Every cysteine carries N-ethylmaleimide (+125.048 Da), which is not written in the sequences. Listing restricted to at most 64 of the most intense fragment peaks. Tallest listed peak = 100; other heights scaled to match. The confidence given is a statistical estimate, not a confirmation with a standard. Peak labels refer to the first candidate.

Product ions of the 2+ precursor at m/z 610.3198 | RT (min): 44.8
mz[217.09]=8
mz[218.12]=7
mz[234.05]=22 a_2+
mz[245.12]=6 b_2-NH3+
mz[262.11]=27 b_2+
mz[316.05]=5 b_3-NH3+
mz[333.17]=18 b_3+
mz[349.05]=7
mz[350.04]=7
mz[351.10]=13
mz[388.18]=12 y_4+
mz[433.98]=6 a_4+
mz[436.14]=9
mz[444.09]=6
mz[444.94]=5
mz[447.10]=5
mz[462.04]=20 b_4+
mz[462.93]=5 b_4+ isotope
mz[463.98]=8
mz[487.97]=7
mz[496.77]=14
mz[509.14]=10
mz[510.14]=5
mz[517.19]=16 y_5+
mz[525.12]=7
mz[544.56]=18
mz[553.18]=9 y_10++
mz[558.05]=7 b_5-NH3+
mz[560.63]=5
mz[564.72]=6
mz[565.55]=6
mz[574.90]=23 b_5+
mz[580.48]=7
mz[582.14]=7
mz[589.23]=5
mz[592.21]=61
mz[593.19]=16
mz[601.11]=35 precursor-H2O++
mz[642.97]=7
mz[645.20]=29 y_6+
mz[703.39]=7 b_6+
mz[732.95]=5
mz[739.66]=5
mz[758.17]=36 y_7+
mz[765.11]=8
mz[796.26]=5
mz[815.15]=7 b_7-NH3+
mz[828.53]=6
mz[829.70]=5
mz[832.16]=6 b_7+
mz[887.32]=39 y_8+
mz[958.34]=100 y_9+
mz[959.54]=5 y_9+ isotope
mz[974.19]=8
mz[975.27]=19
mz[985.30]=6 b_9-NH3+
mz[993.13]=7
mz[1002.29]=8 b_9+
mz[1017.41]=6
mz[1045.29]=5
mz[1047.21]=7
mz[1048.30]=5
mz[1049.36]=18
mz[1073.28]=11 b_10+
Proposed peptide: NFAELQEGLAK
Confidence in the match: secure
Runners-up: none
Monoisotopic mass: 1218.6245 Da; Precursor error: +0.5 ppm; Intensity explained: 56%; Precursor neutral mass: 1218.625 Da; Stretches of unproven order: G8-L9

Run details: Protein cleavage by trypsin. Spectra from Orbitrap Fusion Lumos, fragmentation method CID. Fragment masses are of low resolution, good to about 0.5 m/z.